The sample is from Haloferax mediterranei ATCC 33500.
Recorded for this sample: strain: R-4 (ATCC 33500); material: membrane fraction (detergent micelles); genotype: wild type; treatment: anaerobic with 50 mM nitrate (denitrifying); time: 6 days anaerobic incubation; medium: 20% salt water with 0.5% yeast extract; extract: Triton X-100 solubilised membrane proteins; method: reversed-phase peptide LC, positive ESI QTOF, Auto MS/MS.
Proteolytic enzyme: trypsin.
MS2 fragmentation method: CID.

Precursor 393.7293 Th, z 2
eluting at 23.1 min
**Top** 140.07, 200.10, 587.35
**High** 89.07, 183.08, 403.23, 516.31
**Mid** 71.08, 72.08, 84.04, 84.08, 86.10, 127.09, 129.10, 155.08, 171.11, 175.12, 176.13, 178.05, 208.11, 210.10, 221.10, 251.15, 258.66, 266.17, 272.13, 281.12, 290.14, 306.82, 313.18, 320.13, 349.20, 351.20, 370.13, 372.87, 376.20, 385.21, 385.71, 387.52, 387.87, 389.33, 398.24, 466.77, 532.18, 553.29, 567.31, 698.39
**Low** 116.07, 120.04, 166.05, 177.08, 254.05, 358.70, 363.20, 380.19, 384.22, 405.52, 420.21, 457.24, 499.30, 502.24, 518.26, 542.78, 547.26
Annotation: 175.12: y1, 290.14: y2, 403.23: y3, 516.31: y4, 258.66: y4 2+, 587.35: y5, 200.10: b2, 384.22: b4, 272.13: y2-H2O, 698.39: y6-NH3, 349.20: y6-H2O 2+, 183.08: b2-NH3, 385.21: prec-NH3 2+, 313.18: internal-QAL, 86.10: imm. L/I
Assignment: AQALIDR
ID confidence: almost certain, 99%
Alternatives: none close
Mods: none
Elemental formula: C33H59N11O11
Error: +5.7 ppm
Bonds covered: 5 of 6
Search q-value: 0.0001
Protein: Preprotein translocase subunit TatC (tatC2, I3R115)
Residues whose order the peaks leave open: A1-Q2